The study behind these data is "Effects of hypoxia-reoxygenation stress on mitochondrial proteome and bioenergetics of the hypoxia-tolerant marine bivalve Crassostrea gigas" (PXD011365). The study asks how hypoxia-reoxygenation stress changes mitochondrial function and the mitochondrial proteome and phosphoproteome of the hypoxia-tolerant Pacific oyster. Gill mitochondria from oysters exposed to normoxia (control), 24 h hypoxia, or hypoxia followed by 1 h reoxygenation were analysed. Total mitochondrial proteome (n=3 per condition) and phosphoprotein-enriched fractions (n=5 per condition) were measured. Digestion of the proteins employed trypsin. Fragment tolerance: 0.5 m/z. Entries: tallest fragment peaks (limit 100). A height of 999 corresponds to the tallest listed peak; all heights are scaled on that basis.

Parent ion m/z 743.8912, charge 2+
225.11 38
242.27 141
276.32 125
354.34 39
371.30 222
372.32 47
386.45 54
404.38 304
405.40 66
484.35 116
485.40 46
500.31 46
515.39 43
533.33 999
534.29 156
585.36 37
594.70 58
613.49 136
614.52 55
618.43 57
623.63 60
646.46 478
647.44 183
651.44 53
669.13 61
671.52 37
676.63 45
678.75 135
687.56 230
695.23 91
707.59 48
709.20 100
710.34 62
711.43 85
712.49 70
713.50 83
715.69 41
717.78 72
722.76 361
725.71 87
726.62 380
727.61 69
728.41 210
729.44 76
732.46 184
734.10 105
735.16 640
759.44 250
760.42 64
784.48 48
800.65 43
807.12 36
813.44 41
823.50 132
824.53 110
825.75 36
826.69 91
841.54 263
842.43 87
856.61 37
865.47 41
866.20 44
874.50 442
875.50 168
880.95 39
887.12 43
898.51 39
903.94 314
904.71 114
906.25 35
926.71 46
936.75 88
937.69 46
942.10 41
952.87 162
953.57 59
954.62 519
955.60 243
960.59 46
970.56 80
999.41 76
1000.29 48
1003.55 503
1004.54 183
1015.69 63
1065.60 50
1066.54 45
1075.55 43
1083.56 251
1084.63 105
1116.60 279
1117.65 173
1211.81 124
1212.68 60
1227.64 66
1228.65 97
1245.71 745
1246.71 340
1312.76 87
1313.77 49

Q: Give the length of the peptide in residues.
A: The peptide is 12 residues long.

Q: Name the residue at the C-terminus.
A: It is arginine (R).

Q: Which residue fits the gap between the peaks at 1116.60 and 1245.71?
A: Observed 129.11, residue mass 129.04, matched to glutamate (E).

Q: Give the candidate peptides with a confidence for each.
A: IQELEDLLEQTR
Conf.: 0.99

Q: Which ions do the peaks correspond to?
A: 276.32 = y2 | 404.38 = y3 | 533.33 = y4 | 646.46 = y5 | 759.44 = y6 | 874.50 = y7 | 1003.55 = y8 | 1116.60 = y9 | 1245.71 = y10 | 687.56 = y11^2 | 242.27 = b2 | 371.30 = b3 | 484.35 = b4 | 613.49 = b5 | 728.41 = b6 | 841.54 = b7 | 954.62 = b8 | 1083.56 = b9 | 1211.81 = b10 | 1312.76 = b11 | 515.39 = y4-H2O | 856.61 = y7-H2O | 1227.64 = y10-H2O | 1228.65 = y10-NH3 | 225.11 = b2-NH3 | 354.34 = b3-NH3 | 711.43 = b6-NH3 | 823.50 = b7-H2O | 1065.60 = b9-H2O | 585.36 = a5 | 735.16 = precursor-H2O^2 | 372.32 = b3 13C | 405.40 = y3 13C | 485.40 = b4 13C | 534.29 = y4 13C | 614.52 = b5 13C | 647.44 = y5 13C | 729.44 = b6 13C | 760.42 = y6 13C | 842.43 = b7 13C | 875.50 = y7 13C | 955.60 = b8 13C | 1004.54 = y8 13C | 1084.63 = b9 13C | 1117.65 = y9 13C | 1212.68 = b10 13C | 1246.71 = y10 13C | 1313.77 = b11 13C

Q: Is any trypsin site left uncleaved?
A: No site was missed.

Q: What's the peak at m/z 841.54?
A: The ion observed at m/z 841.54 is b7. It represents the first 7 residues (IQELEDL), charge 1+.

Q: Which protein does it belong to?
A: Paramyosin (CGI_10001653, K1QTC1), residues 376 to 387.